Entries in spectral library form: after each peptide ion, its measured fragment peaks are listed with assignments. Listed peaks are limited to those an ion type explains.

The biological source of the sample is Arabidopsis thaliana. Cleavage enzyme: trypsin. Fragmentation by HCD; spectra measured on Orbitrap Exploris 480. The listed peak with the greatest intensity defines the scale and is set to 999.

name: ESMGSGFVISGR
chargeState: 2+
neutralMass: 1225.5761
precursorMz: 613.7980
data:
- [120.081, 54, "immonium F"]
- [175.119, 108, "y1"]
- [189.087, 181, "a2"]
- [199.072, 229, "b2-H2O"]
- [217.082, 154, "b2"]
- [232.141, 89, "y2"]
- [319.173, 354, "y3"]
- [330.112, 186, "b3-H2O"]
- [387.134, 113, "b4-H2O"]
- [432.257, 396, "y4"]
- [531.326, 400, "y5"]
- [678.394, 212, "y6"]
- [735.416, 603, "y7"]
- [822.448, 409, "y8"]
- [861.458, 61, "y9-H2O"]
- [879.470, 999, "y9"]
- [1010.509, 223, "y10"]
Posterior probability: 0.99

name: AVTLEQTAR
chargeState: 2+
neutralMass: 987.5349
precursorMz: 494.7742
data:
- [143.118, 808, "a2"]
- [171.113, 339, "b2"]
- [173.129, 56, "internal VT-CO"]
- [175.119, 140, "y1"]
- [187.145, 403, "internal TL-CO"]
- [197.130, 77, "internal TL-H2O"]
- [201.124, 166, "internal VT"]
- [215.140, 169, "internal TL"]
- [243.135, 42, "internal LE"]
- [246.157, 47, "y2"]
- [254.151, 113, "b3-H2O"]
- [272.161, 133, "b3"]
- [347.205, 72, "y3"]
- [475.264, 272, "y4"]
- [586.296, 71, "y5-H2O"]
- [604.306, 691, "y5"]
- [717.391, 380, "y6"]
- [800.429, 42, "y7-H2O"]
- [818.439, 999, "y7"]
Posterior probability: 0.99

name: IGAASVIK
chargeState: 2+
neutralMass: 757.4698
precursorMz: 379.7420
data:
- [129.066, 18, "internal GA"]
- [129.103, 57, "y1-H2O"]
- [130.086, 58, "y1-NH3"]
- [143.118, 78, "a2"]
- [147.113, 88, "y1"]
- [171.113, 189, "b2"]
- [187.108, 15, "internal SV"]
- [200.103, 42, "internal GAA"]
- [230.116, 12, "internal AAS"]
- [240.135, 25, "internal ASV-H2O"]
- [242.151, 22, "b3"]
- [242.187, 24, "y2-H2O"]
- [258.145, 18, "internal ASV"]
- [260.198, 190, "y2"]
- [287.135, 61, "internal GAAS"]
- [313.187, 12, "b4"]
- [329.183, 53, "internal AASV"]
- [359.266, 59, "y3"]
- [371.233, 16, "precursor-NH3 2+"]
- [428.290, 10, "y4-H2O"]
- [446.298, 74, "y4"]
- [471.294, 29, "a6"]
- [481.278, 44, "b6-H2O"]
- [499.289, 22, "b6"]
- [517.335, 99, "y5"]
- [588.373, 154, "y6"]
- [627.382, 25, "y7-H2O"]
- [645.394, 999, "y7"]
Posterior probability: 0.99

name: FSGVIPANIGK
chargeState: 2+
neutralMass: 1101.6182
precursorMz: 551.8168
data:
- [120.081, 907, "immonium F"]
- [129.103, 299, "y1-H2O"]
- [130.086, 38, "y1-NH3"]
- [147.113, 88, "y1"]
- [157.098, 32, "internal GV"]
- [169.098, 34, "internal PA"]
- [183.150, 28, "internal IP-CO"]
- [185.165, 86, "internal VI-CO"]
- [187.108, 47, "y2-NH3"]
- [204.135, 95, "y2"]
- [207.113, 336, "a2"]
- [211.145, 38, "internal IP"]
- [213.161, 26, "internal VI"]
- [217.098, 84, "b2-H2O"]
- [226.119, 34, "internal SGV-H2O"]
- [235.109, 147, "b2"]
- [244.130, 125, "internal SGV"]
- [274.119, 274, "b3-H2O"]
- [283.141, 219, "internal PAN"]
- [292.130, 171, "b3"]
- [300.180, 60, "y6 2+"]
- [317.219, 62, "y3"]
- [357.215, 37, "internal SGVI"]
- [363.204, 267, "a4"]
- [391.199, 120, "b4"]
- [396.225, 197, "internal IPAN"]
- [431.263, 85, "y4"]
- [453.247, 36, "internal PANIG"]
- [502.299, 39, "y5"]
- [582.325, 37, "y6-NH3"]
- [599.352, 999, "y6"]
- [712.436, 293, "y7"]
- [811.507, 27, "y8"]
- [868.526, 174, "y9"]
- [955.559, 98, "y10"]
Posterior probability: 0.99

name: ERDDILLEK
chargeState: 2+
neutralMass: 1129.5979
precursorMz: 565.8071
data:
- [129.102, 857, "y1-H2O"]
- [130.086, 437, "y1-NH3"]
- [147.113, 696, "y1"]
- [258.146, 486, "y2-H2O"]
- [276.156, 348, "y2"]
- [389.241, 192, "y3"]
- [501.287, 91, "y8 2+"]
- [516.204, 297, "b4"]
- [556.802, 215, "precursor-H2O 2+"]
- [629.289, 477, "b5"]
- [714.383, 138, "a6"]
- [742.374, 999, "b6"]
- [827.463, 384, "a7"]
- [855.457, 783, "b7"]
- [956.508, 197, "a8"]
- [984.502, 572, "b8"]
Posterior probability: 0.99